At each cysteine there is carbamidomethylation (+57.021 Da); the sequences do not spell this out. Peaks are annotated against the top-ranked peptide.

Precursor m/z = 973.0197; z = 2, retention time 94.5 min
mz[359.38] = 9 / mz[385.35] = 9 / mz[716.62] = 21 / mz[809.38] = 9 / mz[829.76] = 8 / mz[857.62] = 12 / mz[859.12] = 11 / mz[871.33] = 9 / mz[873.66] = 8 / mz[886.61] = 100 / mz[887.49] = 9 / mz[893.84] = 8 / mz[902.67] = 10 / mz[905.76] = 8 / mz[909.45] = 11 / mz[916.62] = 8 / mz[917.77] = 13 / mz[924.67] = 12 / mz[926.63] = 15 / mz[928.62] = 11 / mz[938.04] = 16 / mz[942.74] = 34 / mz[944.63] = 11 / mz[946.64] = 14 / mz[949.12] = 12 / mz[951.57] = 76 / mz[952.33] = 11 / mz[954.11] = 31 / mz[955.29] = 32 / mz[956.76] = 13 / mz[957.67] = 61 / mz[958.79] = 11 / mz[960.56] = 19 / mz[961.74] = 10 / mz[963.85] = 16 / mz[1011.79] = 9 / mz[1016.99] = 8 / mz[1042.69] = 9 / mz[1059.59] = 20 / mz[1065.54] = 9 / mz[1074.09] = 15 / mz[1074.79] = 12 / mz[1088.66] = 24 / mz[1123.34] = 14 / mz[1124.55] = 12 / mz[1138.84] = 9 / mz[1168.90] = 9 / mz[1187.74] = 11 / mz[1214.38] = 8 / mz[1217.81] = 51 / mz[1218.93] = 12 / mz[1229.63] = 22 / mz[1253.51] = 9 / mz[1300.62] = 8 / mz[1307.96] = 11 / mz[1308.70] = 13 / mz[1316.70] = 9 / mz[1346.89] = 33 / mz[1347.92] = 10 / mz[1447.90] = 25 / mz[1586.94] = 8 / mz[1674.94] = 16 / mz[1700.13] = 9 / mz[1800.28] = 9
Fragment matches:
886.61: y8
957.67: y9
1217.81: y11
1346.89: y12
1447.90: y13
1088.66: y10
1229.63: b11
716.62: y6
1059.59: b9
1674.94: y15
857.62: b7
1218.93: y11 iso1
958.79: y9 iso1
1347.92: y12 iso1
359.38: y3
1042.69: b9-NH3
887.49: y8 iso1
1700.13: b15
385.35: b3
1586.94: b14
Peptide: VK(carb)NLTEEMAGLDEIIVK - 0.65 or (carb)-VKNLTEEMAGLDEIIVK - 0.25
Source protein: Myosin-7 (Myh7, Q91Z83); Species: Mus musculus

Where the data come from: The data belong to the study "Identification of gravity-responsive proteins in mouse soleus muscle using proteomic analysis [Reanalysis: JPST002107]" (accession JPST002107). Sampled organism(s): Mus musculus. Sample details: strain: C57BL/6J; material: soleus muscle; treatment: hindlimb unloading. Proteolysis was carried out with trypsin. Source instrument: LTQ Orbitrap Elite. Fragments were measured at unit resolution, so match them within 0.5 m/z.